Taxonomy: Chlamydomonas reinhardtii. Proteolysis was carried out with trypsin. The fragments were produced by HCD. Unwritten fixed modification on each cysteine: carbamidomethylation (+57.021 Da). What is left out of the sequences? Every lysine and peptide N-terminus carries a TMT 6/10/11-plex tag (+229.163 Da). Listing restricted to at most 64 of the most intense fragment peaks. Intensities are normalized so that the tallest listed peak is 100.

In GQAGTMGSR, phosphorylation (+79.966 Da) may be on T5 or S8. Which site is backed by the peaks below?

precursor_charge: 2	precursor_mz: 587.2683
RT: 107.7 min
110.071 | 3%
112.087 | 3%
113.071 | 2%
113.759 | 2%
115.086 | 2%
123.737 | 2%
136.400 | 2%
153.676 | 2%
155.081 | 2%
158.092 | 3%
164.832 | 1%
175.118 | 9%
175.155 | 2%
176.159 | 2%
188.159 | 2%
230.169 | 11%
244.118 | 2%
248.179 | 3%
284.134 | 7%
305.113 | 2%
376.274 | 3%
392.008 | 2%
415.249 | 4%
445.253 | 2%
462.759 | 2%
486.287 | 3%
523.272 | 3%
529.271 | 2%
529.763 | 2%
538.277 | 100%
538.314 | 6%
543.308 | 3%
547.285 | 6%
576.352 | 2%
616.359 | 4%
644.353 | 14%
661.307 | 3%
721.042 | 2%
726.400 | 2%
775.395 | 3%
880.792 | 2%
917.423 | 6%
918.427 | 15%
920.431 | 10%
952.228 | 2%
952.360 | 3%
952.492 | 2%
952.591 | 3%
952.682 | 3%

Supporting ion data: b5 at 644.353 and b6 at 775.395. Fit: S8, not T5. Modified at S8: GQAGTMGS[Phospho]R.

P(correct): 99%
What each peak is: 175.118 y1; 415.249 b2; 486.287 b3; 543.308 b4; 644.353 b5; 775.395 b6; 158.092 y1-NH3; 661.307 y7-H3PO4; 616.359 a5; 538.277 precursor-H3PO4(2+); 112.087 immonium R-NH3; 230.169 whole tag